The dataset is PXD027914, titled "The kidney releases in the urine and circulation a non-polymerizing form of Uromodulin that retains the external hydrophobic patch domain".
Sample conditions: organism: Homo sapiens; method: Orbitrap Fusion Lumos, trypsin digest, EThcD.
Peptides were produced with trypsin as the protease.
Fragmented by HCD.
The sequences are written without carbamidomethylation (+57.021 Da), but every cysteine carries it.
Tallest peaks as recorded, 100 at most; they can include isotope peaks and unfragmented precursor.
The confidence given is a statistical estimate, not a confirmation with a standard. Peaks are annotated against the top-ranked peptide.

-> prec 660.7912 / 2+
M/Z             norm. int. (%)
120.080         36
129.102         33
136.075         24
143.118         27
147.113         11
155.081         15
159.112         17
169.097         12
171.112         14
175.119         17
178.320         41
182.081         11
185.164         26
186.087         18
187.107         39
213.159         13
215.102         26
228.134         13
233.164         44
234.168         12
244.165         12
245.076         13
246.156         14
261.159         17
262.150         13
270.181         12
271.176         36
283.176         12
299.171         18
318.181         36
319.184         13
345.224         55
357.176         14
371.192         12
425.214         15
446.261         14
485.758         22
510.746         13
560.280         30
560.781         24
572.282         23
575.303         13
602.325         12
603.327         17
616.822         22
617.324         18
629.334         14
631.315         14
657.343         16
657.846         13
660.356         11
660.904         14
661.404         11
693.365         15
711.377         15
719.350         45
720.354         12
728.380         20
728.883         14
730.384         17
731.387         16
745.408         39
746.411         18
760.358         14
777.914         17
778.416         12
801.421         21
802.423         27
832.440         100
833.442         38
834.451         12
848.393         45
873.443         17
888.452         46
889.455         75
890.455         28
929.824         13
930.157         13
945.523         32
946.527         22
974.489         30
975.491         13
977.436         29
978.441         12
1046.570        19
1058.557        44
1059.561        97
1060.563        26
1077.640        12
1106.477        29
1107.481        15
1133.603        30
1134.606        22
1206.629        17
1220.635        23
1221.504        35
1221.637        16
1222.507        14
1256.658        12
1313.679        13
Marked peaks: 120.080 = imm F, 136.075 = imm Y, 175.119 = y1, 187.107 = a2, 215.102 = b2, 262.150 = y2, 425.214 = y3, 572.282 = y4, 719.350 = y5, 720.354 = y5 13C, 848.393 = y6, 977.436 = y7, 978.441 = y7 13C, 1106.477 = y8, 1107.481 = y8 13C, 1221.504 = y9, 1222.507 = y9 13C
Candidate: VDEEEFFYSR (0.99)
Theoretical neutral mass: 1319.5670 Da | Precursor error: +0.6 ppm | Explained intensity: 19% | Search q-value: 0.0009 | Measured neutral mass: 1319.568 Da | Order not shown by the fragments: none